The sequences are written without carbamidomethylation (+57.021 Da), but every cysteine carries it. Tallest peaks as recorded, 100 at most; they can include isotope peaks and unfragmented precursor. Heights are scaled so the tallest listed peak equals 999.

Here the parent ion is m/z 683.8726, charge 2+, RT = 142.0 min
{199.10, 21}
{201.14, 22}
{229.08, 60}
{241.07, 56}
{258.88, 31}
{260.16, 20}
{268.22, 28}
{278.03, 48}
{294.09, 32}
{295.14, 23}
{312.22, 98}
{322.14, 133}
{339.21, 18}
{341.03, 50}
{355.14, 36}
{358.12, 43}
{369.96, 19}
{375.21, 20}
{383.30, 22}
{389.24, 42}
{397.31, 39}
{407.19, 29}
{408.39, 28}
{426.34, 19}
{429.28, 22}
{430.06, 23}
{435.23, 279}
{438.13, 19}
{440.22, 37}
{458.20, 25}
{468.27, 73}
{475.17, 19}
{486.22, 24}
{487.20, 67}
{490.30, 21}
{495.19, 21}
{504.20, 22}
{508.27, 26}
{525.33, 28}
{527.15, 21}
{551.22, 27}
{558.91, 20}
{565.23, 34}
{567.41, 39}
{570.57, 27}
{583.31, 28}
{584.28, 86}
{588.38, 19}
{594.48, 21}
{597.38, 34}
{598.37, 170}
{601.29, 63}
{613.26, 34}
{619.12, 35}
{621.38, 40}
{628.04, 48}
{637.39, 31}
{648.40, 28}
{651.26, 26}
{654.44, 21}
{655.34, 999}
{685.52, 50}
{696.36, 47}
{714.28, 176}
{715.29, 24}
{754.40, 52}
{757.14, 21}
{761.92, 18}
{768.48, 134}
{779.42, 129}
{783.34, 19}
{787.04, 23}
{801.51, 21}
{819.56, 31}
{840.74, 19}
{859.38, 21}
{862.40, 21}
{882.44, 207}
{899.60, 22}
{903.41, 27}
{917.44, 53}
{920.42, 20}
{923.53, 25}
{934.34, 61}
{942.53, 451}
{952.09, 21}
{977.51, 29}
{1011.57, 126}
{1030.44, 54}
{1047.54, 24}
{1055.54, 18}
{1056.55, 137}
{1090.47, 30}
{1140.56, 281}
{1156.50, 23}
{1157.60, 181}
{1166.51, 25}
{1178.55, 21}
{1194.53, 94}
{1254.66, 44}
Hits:
* IPTIYTGLTEMK - 0.90
Mods: none
Elemental formula: C62H103N13O19S
Calculated monoisotopic mass: 1365.7214 Da
Error: +6.8 ppm
Intensity explained: 15%
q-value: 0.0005
Precursor neutral mass: 1365.731 Da
Peak labels:
942.53 y8
779.42 y7
312.22 b3
278.03 y2
389.24 y3-H2O
621.38 y5
397.31 a4
508.27 y4
859.38 b8
490.30 y4-H2O
260.16 y2-H2O
588.38 b5

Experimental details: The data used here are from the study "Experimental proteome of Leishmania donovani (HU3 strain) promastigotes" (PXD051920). This one is from Leishmania donovani. The proteins had been digested by trypsin. The mass spectrometer used for acquisition was LTQ Orbitrap Velos. Fragment m/z values are accurate only to about 0.5.